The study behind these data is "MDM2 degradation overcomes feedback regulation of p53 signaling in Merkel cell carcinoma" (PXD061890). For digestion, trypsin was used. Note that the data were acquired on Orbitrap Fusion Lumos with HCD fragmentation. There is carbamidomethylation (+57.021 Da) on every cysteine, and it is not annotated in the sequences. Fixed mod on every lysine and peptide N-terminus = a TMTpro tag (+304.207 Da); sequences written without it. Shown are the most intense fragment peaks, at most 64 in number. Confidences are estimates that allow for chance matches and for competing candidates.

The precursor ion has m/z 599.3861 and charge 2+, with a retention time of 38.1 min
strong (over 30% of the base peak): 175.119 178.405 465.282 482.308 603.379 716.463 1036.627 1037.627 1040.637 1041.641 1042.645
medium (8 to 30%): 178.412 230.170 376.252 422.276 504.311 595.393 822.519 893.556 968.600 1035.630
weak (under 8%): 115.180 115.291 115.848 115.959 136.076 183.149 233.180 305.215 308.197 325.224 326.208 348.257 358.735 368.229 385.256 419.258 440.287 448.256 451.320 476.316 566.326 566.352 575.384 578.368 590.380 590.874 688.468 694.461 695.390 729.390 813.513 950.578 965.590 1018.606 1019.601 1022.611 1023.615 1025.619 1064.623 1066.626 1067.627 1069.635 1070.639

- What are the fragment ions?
  y1 at 175.119, y3 at 385.256, y4 at 482.308, y5 at 595.393, y6 at 694.461, y7 at 822.519, b1 at 376.252, b2 at 504.311, b3 at 603.379, b4 at 716.463, b5 at 813.513, y3-NH3 at 368.229, y4-NH3 at 465.282, y5-NH3 at 578.368, a1 at 348.257, a2 at 476.316, a3 at 575.384, a4 at 688.468, prec-H2O++ at 590.380, prec-NH3++ at 590.874, internal-LPP at 308.197, whole tag at 305.215

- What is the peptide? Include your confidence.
  1. AQVLPPLR	confident, 99%

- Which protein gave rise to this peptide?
  Chaperone Ric-8A (RIC8A, Q9NPQ8), residues 354 to 361.

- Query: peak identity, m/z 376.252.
  The ion at m/z 376.252 is b1, corresponding to the first residue (A), charge 1+.